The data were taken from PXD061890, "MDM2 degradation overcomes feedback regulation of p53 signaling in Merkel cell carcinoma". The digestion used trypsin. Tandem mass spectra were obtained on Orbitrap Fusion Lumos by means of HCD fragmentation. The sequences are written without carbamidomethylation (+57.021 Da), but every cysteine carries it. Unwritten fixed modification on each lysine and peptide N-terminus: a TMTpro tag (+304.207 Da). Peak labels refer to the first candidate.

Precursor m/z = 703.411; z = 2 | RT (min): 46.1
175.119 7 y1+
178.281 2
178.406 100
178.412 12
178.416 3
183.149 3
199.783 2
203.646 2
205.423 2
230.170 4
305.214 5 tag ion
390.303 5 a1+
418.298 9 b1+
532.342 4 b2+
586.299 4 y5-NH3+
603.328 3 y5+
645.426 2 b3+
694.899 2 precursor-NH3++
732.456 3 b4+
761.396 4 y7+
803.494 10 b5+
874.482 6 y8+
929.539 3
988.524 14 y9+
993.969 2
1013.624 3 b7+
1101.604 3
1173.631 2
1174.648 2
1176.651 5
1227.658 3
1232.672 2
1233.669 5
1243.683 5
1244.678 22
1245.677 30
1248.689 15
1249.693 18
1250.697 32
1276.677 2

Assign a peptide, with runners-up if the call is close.
* INLSAPIMSR (99%)